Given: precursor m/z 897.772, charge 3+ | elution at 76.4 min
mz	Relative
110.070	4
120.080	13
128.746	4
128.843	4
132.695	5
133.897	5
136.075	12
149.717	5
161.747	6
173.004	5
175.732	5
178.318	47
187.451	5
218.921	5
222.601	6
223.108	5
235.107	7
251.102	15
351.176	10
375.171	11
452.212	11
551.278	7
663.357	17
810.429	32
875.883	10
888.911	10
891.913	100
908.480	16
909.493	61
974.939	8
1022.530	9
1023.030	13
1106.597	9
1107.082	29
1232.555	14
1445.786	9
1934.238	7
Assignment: HNVALGAFVPPEQVSQEEIEAAC(+125.05)K
Assignment confidence: 0.90
Other candidates: none found
PTMs: N-ethylmaleimide on C23
Calculated mass: 2690.3010 Da
Backbone bonds with an ion: 6 of 23
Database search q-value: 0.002
Precursor neutral mass: 2690.294 Da
Residues the ladder does not order: H1-V3, A4-A7, P10-V14, S15-A22, C23-K24
Annotated peaks:
m/z 891.913: y_15++
m/z 909.493: b_9
m/z 810.429: b_8
m/z 663.357: b_7
m/z 1232.555: y_10
m/z 120.080: F immonium
m/z 375.171: y_2
m/z 452.212: internal PPEQ
m/z 351.176: b_3
m/z 110.070: H immonium

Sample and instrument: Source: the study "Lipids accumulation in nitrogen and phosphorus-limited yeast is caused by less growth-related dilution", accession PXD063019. The study covers Yarrowia lipolytica and Rhodotorula toruloides. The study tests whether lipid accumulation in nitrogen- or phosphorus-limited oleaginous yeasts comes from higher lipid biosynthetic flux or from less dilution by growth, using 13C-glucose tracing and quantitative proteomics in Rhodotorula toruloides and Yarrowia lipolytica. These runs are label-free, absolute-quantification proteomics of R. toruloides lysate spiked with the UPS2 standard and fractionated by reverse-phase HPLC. Experimental condition: strain: IFO0880; material: cells; method: label-free data-dependent acquisition, Orbitrap Fusion Lumos. Protein cleavage by trypsin. Fragmentation was carried out by HCD.